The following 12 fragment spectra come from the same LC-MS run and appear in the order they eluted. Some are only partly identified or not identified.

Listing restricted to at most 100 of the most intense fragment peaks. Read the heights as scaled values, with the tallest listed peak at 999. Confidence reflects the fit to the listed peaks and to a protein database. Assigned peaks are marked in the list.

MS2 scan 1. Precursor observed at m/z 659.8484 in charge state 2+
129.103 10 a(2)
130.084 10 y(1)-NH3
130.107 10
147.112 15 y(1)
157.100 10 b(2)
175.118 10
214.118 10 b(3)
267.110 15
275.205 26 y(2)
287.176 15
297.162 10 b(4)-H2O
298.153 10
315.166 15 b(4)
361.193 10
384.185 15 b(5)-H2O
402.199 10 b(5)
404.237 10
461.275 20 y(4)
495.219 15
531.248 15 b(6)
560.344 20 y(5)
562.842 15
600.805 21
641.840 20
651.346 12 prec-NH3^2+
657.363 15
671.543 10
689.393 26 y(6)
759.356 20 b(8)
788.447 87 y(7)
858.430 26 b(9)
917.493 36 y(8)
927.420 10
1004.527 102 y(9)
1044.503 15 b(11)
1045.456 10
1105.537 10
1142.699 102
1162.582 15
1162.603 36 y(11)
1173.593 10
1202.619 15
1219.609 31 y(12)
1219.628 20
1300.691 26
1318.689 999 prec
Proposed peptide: VGGTSEVEVGEKK [confident, 99%]
Monoisotopic mass: 1317.6776 Da | Bond coverage: 11 of 12 | Neutral mass: 1317.682 Da

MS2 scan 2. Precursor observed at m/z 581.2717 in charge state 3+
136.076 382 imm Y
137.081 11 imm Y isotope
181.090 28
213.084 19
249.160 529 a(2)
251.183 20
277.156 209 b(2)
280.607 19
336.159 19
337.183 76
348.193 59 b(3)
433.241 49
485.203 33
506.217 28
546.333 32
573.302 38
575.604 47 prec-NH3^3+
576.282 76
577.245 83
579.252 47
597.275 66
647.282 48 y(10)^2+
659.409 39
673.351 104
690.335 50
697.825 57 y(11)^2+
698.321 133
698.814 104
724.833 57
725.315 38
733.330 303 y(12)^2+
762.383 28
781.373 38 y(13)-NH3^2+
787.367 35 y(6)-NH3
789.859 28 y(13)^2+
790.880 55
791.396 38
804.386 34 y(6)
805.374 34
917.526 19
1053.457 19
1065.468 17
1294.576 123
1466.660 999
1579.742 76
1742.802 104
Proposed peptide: YLATTQMEPTDC[Carbamidomethyl]RR [probable, 90%]
Monoisotopic mass: 1740.7923 Da | Bond coverage: 5 of 13 | Neutral mass: 1740.793 Da

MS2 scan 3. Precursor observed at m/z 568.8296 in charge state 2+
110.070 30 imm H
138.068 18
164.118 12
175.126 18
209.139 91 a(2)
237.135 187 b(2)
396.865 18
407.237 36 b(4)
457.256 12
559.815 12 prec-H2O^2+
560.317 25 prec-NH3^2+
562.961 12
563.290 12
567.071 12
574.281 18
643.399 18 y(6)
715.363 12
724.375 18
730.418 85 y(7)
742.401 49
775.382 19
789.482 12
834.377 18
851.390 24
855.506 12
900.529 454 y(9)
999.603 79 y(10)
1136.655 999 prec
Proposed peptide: HVGISLINGAR [probable, 90%]
Monoisotopic mass: 1135.6462 Da | Bond coverage: 4 of 10 | Neutral mass: 1135.645 Da

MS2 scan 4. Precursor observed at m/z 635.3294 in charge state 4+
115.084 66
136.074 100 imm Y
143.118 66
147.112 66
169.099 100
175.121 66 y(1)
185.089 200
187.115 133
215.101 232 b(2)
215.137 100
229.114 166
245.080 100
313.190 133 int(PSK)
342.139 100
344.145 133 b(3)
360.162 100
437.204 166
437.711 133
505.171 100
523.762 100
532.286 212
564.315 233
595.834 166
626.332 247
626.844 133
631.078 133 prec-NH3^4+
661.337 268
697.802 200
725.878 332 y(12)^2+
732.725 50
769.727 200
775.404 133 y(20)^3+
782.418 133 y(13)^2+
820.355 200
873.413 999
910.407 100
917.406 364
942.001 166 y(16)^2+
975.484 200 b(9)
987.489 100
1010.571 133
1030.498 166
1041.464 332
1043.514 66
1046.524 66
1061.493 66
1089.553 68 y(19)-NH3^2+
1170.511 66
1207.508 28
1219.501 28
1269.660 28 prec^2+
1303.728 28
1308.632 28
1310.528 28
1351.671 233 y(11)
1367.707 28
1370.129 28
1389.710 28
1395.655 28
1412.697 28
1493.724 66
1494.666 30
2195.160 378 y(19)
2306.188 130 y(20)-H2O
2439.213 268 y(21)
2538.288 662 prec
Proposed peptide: VDEPSKYGVIVHDRDTPNLIDR [probable, 90%]
Monoisotopic mass: 2537.2874 Da | Bond coverage: 8 of 21 | Neutral mass: 2537.288 Da
Probable second peptide in the scan: QDRQEYPIPDEPPYR (3+), giving 532.286 y(4) | 820.355 b(6) | 873.413 y(7) | 1030.498 b(8)

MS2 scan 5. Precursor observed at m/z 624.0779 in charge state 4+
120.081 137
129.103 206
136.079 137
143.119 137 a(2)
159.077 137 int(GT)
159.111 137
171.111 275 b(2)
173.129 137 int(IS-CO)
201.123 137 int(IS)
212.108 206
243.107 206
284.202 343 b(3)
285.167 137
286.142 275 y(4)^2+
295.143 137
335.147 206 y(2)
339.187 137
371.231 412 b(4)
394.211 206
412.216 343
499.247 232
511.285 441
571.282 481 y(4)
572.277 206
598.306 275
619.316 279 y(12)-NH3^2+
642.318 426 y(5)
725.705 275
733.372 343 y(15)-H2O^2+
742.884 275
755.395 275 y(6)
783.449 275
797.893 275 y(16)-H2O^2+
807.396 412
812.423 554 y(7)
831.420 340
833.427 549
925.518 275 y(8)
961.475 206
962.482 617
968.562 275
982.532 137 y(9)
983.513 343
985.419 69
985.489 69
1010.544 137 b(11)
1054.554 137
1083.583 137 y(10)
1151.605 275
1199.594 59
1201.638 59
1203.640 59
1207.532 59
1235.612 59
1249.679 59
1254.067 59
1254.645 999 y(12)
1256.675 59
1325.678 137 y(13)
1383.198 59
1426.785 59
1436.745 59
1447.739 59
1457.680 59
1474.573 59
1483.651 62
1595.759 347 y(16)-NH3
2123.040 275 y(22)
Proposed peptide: GLISPGGTVVEGTAGNTGIGLAHVC[Carbamidomethyl]R [confident, 99%]
Monoisotopic mass: 2492.2806 Da | Bond coverage: 14 of 25 | Neutral mass: 2492.282 Da

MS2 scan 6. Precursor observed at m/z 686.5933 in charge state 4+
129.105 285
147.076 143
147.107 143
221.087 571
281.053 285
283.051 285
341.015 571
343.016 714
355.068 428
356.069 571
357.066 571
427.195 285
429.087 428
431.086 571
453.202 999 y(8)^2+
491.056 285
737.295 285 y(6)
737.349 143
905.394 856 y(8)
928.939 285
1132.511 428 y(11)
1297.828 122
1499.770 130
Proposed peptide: NVGTLDKNDINVGTGLVGAPAC[Carbamidomethyl]GDVMR [possible, 60%]; or none of these [possible, 40%]
Neutral mass: 2742.344 Da

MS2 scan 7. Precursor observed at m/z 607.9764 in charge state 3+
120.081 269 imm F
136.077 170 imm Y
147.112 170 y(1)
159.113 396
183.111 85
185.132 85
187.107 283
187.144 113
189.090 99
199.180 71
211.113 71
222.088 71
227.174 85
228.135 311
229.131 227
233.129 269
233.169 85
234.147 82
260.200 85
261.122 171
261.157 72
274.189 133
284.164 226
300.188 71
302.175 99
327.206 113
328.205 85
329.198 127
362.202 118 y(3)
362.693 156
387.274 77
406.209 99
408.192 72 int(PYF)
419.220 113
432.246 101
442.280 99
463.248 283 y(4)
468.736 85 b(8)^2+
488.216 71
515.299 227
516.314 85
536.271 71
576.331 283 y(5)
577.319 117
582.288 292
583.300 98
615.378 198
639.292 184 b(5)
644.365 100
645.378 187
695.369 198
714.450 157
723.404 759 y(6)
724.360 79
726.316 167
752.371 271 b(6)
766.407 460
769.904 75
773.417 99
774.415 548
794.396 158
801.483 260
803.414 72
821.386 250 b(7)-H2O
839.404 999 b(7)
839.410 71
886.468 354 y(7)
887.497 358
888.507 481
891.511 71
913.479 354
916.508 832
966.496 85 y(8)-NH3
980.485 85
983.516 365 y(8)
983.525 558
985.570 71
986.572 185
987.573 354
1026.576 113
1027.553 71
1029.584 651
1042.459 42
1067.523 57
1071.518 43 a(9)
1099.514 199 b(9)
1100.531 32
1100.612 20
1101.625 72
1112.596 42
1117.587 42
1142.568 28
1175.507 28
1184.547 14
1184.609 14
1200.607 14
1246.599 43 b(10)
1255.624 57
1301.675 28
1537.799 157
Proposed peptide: FDRGYISPYFITNTK [confident, 99%]
Monoisotopic mass: 1820.9097 Da | Bond coverage: 9 of 14 | Neutral mass: 1820.907 Da
Probable second peptide in the scan: INVLEQELVR (2+), giving 228.135 b(2) | 274.189 y(2) | 387.274 y(3) | 516.314 y(4) | 773.417 y(6) | 985.570 y(8)

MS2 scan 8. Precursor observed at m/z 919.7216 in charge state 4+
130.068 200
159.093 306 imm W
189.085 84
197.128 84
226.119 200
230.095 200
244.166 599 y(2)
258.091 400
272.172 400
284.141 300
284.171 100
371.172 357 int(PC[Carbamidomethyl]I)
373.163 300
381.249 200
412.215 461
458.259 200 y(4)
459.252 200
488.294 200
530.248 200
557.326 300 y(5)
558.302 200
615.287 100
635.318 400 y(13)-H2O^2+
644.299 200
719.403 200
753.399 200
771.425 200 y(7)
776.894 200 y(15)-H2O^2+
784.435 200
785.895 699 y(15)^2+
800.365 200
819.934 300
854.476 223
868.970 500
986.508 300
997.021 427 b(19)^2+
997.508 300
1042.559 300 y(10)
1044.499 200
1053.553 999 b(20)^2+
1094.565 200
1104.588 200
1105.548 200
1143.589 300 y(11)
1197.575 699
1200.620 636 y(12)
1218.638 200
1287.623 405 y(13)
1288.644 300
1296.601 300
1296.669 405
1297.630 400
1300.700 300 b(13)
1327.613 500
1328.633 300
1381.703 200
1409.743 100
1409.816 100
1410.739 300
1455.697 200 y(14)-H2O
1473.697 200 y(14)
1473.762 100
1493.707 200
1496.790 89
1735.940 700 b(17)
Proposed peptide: SLGDKISSTIVAQHAQVPC[Carbamidomethyl]IPWSGTGVDDVVVDPK [probable, 90%]
Monoisotopic mass: 3674.8614 Da | Bond coverage: 13 of 34 | Neutral mass: 3674.857 Da

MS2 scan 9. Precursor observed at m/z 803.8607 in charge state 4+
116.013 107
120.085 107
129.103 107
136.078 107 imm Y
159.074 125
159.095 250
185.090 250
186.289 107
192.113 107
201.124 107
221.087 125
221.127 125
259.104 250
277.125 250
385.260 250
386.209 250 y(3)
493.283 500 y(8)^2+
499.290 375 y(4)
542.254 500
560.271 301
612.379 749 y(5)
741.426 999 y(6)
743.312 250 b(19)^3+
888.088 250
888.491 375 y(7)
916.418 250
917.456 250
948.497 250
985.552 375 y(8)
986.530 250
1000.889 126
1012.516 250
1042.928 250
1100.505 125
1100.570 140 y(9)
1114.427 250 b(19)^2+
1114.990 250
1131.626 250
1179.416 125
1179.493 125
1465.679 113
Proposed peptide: C[Carbamidomethyl]GYEDARGDQC[Carbamidomethyl]DKC[Carbamidomethyl]GNLLDPFELINPR [probable, 90%]
Monoisotopic mass: 3211.4121 Da | Bond coverage: 7 of 26 | Neutral mass: 3211.414 Da

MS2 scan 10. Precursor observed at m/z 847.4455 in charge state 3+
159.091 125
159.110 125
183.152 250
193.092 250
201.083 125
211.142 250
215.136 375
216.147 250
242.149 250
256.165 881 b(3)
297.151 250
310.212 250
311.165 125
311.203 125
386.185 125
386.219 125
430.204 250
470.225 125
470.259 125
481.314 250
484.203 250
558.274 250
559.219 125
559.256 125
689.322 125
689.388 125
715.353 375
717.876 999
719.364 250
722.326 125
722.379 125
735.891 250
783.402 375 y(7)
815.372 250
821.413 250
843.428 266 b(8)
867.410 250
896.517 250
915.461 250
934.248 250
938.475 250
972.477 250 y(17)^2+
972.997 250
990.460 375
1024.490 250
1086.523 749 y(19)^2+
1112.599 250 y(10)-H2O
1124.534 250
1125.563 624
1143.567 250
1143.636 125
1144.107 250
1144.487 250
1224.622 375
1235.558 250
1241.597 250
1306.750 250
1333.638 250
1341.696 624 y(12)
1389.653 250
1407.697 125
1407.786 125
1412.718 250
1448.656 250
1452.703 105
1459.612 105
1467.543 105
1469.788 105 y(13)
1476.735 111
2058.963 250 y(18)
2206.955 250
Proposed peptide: AAIILDDMIDKPNSFISAAEHLR [probable, 90%]
Monoisotopic mass: 2539.3105 Da | Bond coverage: 8 of 22 | Neutral mass: 2539.315 Da

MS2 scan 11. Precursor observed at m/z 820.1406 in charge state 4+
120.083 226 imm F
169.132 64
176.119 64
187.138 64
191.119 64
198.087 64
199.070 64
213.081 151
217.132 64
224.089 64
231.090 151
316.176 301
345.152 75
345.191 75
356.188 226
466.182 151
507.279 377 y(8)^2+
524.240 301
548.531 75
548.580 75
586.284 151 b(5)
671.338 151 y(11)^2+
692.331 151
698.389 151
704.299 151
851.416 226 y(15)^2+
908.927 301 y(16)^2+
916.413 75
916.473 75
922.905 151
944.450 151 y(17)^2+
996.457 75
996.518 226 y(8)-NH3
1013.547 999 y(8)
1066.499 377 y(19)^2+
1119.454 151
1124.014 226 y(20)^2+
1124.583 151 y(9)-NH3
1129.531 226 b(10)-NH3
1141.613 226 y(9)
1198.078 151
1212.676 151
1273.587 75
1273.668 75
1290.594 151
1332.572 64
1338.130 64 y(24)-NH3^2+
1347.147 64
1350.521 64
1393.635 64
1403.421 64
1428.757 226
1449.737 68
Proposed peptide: [Acetyl]-STIQNLNAFDPFADTGDSEAQPTNYIHIR [probable, 90%]
Monoisotopic mass: 3276.5323 Da | Bond coverage: 9 of 28 | Neutral mass: 3276.533 Da

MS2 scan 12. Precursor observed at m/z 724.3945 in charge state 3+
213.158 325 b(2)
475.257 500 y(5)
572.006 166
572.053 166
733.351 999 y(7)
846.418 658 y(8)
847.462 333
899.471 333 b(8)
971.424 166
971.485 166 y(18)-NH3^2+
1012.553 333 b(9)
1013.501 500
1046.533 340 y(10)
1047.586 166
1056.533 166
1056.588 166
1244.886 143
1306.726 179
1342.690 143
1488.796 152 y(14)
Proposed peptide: VLNMKPSEILSLIEEAAGTR [probable, 90%]
Monoisotopic mass: 2170.1668 Da | Bond coverage: 8 of 19 | Neutral mass: 2170.162 Da

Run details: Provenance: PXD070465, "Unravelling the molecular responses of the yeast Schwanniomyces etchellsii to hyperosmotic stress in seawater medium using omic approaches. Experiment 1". Sample conditions: organism: Schwanniomyces etchellsii; strain: CECT 11406; material: yeast cells. Proteins were digested with trypsin. Analysis was carried out on TripleTOF 6600+.